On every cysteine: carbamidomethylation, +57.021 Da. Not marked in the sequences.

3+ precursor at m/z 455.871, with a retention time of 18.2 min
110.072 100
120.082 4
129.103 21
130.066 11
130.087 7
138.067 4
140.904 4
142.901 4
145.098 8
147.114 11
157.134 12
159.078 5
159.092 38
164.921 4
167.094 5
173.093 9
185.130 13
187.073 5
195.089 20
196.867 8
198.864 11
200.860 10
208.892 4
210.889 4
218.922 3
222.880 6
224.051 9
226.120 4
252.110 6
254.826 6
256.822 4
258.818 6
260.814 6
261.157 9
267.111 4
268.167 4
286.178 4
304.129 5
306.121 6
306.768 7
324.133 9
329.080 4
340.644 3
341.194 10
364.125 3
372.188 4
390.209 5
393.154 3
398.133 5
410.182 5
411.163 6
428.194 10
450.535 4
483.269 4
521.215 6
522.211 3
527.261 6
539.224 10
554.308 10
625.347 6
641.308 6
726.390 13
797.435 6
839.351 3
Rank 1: HGESQWNHENK, very strong
Modified residues: none
Chemical formula: C57H80N20O20
Calculated mass: 1364.5858 Da
Matched intensity: 52%
Backbone bonds with an ion: 8 of 10
Organism: Candida albicans
Measured neutral mass: 1364.591 Da
Order not fixed by the main ion series: H1-G2, H8-E9
Peaks accounted for: 110.072 is immonium H | 159.092 is immonium W | 129.103 is y(1)-H2O | 195.089 is b(2) | 147.114 is y(1) | 539.224 is b(5) | 324.133 is b(3) | 261.157 is y(2) | 130.087 is y(1)-NH3 | 527.261 is y(4) | 641.308 is y(5) | 411.163 is b(4) | 306.121 is b(3)-H2O | 521.215 is b(5)-H2O | 252.110 is int(NH) | 167.094 is a(2) | 187.073 is int(GE) | 159.078 is int(GE-CO) | 267.111 is int(HE) | 372.188 is y(3)-H2O | 393.154 is b(4)-H2O | 839.351 is b(7)

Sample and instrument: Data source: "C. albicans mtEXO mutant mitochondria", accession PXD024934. Organism of origin: Candida albicans. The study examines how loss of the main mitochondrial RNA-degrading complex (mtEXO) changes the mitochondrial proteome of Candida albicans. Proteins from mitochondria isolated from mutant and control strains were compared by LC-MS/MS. Sample conditions: material: isolated mitochondria; extract: FASP trypsin digest. The digesting enzyme was trypsin. How were the spectra acquired? On LTQ Orbitrap Elite, using HCD.